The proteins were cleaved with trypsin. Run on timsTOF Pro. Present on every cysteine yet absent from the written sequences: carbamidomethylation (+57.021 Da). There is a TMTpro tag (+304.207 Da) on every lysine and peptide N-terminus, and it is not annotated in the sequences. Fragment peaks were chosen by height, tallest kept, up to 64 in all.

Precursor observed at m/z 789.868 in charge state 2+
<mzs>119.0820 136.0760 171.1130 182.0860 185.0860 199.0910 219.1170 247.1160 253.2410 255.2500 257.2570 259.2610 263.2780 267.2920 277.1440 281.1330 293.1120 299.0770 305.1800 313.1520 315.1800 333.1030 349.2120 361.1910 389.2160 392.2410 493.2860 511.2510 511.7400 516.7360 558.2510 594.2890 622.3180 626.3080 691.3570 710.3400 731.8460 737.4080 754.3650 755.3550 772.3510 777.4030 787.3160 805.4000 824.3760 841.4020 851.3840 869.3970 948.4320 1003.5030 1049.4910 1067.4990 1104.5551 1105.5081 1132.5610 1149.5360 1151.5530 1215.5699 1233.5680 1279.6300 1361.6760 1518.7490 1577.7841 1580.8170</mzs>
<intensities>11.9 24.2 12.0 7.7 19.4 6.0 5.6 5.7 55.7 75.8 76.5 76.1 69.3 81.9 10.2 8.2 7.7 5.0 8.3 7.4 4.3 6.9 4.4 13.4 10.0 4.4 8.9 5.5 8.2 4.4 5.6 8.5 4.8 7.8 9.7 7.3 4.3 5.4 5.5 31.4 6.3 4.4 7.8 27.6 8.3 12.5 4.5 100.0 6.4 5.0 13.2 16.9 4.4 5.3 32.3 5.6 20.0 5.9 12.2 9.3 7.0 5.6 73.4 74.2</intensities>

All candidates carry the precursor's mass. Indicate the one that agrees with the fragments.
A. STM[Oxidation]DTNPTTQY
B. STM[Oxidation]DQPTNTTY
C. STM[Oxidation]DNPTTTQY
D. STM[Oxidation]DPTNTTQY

Select C (STM[Oxidation]DNPTTTQY).

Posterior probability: 99%
Interpreted peaks: {"immonium Y": 136.0760, "y2-NH3": 293.1120, "b1": 392.2410, "b2": 493.2860, "b3-H2O": 622.3180, "b4-CH4SO": 691.3570, "y6": 710.3400, "b4": 755.3550, "b5-CH4SO": 805.4000, "y7": 824.3760, "a5": 841.4020, "b5-H2O": 851.3840, "b5": 869.3970, "b6-H2O": 948.4320, "b7-CH4SO": 1003.5030, "b7-H2O": 1049.4910, "b7": 1067.4990}